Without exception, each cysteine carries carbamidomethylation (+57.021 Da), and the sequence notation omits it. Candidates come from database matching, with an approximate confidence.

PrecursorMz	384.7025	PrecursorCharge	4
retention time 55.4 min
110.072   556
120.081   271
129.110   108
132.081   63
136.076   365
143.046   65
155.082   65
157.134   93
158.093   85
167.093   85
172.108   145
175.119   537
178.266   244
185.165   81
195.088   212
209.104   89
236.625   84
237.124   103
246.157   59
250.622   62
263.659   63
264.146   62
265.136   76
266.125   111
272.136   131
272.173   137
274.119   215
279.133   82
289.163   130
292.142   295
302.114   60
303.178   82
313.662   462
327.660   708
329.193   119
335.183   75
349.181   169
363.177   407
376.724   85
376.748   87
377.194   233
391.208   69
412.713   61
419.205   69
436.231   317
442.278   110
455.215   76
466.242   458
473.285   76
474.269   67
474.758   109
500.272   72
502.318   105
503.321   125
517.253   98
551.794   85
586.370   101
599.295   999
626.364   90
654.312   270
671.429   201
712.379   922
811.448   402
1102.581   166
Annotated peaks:
y1 +R	175.119
y2 +N	289.163
y3 +F	436.231
y4 +Y	599.295
y5 +I	712.379
y6 +V	811.448
y7 2+ +H	474.758
y9 +PG	1102.581
y9 2+	551.794
b4	363.177
b9 2+	412.713
y1-NH3	158.093
y2-NH3	272.136
y3-NH3	419.205
y7-NH3 2+	466.242
a4	335.183
PG internal	155.082
GH-CO internal	167.093
GH internal	195.088
HA internal	209.104
GHA internal	266.125
PGH internal	292.142
PGHV internal	391.208
PGHAPG internal	517.253
immonium H	110.072
immonium F	120.081
immonium Y	136.076
Likeliest peptide: APGHAPGHVIYFNR (confidence 99%)
Monoisotopic mass: 1534.7793 Da | Mass error: +1.0 ppm | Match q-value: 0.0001 | Species: Rhizobium etli | Stretches of unproven order: A1-H4, P6-G7

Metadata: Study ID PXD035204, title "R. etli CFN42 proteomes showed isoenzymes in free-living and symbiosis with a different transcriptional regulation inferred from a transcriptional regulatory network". Source species: Rhizobium etli CFN 42. Experimental condition: strain: CFN42; material: free-living cells; setting: free-living culture; time: 6 h growth; medium: minimal medium with ammonium chloride and succinate. Protease for the digest: trypsin. The spectra come from LTQ, and fragmentation was by HCD.